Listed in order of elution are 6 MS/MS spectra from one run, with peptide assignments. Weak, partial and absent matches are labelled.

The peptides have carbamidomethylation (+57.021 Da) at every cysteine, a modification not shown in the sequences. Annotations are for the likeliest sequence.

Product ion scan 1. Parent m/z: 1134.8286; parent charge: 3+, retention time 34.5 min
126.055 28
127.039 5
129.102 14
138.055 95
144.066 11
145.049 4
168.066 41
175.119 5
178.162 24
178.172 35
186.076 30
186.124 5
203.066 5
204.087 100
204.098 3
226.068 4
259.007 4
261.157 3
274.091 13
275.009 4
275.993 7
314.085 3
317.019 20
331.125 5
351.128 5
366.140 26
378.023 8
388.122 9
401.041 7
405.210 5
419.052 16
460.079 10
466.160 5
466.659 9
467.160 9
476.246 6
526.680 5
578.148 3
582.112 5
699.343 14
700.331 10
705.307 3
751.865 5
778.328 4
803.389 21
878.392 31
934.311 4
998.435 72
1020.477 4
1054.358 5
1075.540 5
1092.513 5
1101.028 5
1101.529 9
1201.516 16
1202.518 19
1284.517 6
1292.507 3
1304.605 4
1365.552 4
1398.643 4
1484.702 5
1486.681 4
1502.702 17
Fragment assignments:
261.16 → y2
405.21 → y4
476.25 → y5
803.39 → y8
1075.54 → y11
1304.61 → y14
1502.70 → y16
751.87 → y16^2
1101.03 → y24^2
203.07 → b2
331.13 → b3
129.10 → y1-H2O
1484.70 → y16-H2O
1092.51 → y24-NH3^2
1101.53 → y24^2 M+1
Sequence: SDQS(+79.97)STEDSGKPTGGNSGKPTGGDSGKPTEAGSNK, probability 30%; else SDQSS(+79.97)TEDSGKPTGGNSGKPTGGDSGKPTEAGSNK, probability 25%; else SDQSST(+79.97)EDSGKPTGGNSGKPTGGDSGKPTEAGSNK, probability 15%; else SDQSSTEDS(+79.97)GKPTGGNSGKPTGGDSGKPTEAGSNK, probability 15%
Too few site-determining ions to place the modification firmly.

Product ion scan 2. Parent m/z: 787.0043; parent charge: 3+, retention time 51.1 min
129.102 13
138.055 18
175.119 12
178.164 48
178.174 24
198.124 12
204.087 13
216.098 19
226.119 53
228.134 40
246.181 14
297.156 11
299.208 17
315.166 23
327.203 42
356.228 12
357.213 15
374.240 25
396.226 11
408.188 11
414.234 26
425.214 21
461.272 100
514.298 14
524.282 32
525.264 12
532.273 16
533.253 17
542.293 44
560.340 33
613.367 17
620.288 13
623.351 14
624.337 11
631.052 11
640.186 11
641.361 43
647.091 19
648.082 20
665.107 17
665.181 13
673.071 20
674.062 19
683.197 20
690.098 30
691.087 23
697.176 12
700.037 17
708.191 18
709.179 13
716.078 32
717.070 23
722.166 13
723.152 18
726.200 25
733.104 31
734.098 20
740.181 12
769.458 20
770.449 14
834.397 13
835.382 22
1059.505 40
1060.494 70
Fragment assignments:
533.25 → y5
620.29 → y6
835.38 → y8
1060.49 → y10
129.10 → y1-H2O
Sequence: DGGGENTDEAQPQPQSQSPSSN(+0.98)K, probability 45%

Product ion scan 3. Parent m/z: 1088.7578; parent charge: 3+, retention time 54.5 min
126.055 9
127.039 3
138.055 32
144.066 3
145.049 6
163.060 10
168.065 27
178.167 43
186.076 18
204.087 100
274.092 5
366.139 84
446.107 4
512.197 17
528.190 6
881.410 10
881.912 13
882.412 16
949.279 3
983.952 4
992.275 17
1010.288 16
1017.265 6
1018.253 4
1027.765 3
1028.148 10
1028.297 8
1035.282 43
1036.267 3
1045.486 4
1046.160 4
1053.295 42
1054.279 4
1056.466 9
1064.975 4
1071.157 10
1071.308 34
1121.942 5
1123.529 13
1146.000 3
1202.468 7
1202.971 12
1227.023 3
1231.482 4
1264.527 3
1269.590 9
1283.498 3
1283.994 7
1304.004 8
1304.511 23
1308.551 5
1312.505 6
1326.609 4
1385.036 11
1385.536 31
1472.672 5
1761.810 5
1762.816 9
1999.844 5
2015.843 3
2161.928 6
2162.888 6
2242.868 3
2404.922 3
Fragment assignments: no ion series assigned
Sequence: unidentified

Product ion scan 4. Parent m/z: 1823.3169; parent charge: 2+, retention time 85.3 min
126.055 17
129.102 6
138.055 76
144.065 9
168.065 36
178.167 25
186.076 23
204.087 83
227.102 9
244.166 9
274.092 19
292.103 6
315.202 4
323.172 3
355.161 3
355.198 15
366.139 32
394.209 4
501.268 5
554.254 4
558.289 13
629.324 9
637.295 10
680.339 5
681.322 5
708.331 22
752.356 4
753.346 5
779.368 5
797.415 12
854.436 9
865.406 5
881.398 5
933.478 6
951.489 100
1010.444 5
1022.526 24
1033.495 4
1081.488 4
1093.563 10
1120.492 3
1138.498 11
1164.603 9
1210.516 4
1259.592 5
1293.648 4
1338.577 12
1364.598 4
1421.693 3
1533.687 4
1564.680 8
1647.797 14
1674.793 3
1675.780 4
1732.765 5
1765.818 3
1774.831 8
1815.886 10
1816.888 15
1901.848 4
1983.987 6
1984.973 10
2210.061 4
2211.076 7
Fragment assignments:
244.17 → y2
315.20 → y3
501.27 → y5
558.29 → y6
629.32 → y7
797.42 → y9
854.44 → y10
951.49 → y11
1022.53 → y12
1093.56 → y13
1164.60 → y14
1293.65 → y15
1421.69 → y16
1647.80 → y18
1815.89 → y20
1983.99 → y22
2210.06 → y24
129.10 → y1-H2O
933.48 → y11-H2O
753.35 → b7-H3PO4
881.40 → b9-H3PO4
1081.49 → b11-H3PO4
1210.52 → b12-H3PO4
1338.58 → b13-H3PO4
1564.68 → b15-H3PO4
1732.77 → b17-H3PO4
323.17 → int(APGP)
355.16 → int(EQP)
355.20 → int(PEK)
394.21 → int(PGPAA)
1816.89 → y20 M+1
2211.08 → y24 M+1
Sequence: AEPEKS(+79.97)EGAAEEQPEPAPAPEQEAAAPGPAAGGEAPK, probability 70%

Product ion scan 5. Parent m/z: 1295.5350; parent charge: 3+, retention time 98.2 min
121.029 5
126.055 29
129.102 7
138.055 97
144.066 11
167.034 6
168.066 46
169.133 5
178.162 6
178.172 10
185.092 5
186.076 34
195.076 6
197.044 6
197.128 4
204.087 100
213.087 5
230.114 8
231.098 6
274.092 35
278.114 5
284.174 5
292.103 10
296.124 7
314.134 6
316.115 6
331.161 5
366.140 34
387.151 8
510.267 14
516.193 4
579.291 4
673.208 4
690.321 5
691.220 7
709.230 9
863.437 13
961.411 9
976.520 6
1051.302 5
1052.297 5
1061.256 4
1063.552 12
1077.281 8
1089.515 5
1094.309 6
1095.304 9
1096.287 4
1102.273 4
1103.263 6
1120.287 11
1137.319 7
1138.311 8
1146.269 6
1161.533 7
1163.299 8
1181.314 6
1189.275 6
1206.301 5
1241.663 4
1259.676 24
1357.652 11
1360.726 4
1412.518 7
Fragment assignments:
284.17 → y2
510.27 → y4
961.41 → y8
1161.53 → y10
1357.65 → y12
231.10 → b2
129.10 → y1-H2O
579.29 → y5-H3PO4
863.44 → y8-H3PO4
976.52 → y9-H3PO4
1063.55 → y10-H3PO4
1259.68 → y12-H3PO4
1360.73 → y13-H3PO4
213.09 → b2-H2O
314.13 → b3-H2O
Sequence: ETTQPETCDGHGCETVS(+79.97)PSNSATPVSLGVQS(+79.97)PEHK with an M+1 precursor, probability 30%; else ETT(+79.97)QPETCDGHGCETVSPSNSATPVSLGVQS(+79.97)PEHK with an M+1 precursor, probability 15%; else ETTQPETCDGHGCETVSPS(+79.97)NSATPVSLGVQS(+79.97)PEHK with an M+1 precursor, probability 10%; else ETTQPETCDGHGCETVSPSNS(+79.97)ATPVSLGVQS(+79.97)PEHK with an M+1 precursor, probability 10%
Too few site-determining ions to place the modification firmly.

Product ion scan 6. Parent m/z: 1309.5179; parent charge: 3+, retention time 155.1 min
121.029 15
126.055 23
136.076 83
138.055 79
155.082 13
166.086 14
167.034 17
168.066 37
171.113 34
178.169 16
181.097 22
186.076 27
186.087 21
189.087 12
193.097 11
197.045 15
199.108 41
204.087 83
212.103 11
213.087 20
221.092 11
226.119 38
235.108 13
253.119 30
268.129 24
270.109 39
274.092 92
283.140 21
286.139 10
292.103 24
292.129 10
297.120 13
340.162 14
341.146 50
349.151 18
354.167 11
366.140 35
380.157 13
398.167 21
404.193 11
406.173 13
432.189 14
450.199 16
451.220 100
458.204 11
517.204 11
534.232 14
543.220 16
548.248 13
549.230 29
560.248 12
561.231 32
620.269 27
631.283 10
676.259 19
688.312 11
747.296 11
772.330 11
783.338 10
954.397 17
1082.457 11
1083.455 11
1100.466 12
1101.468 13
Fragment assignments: no ion series assigned
Sequence: unidentified

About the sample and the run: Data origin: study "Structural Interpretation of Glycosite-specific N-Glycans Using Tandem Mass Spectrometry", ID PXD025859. Digestion was done with trypsin. Recorded with HCD fragmentation (instrument: Orbitrap Fusion Lumos).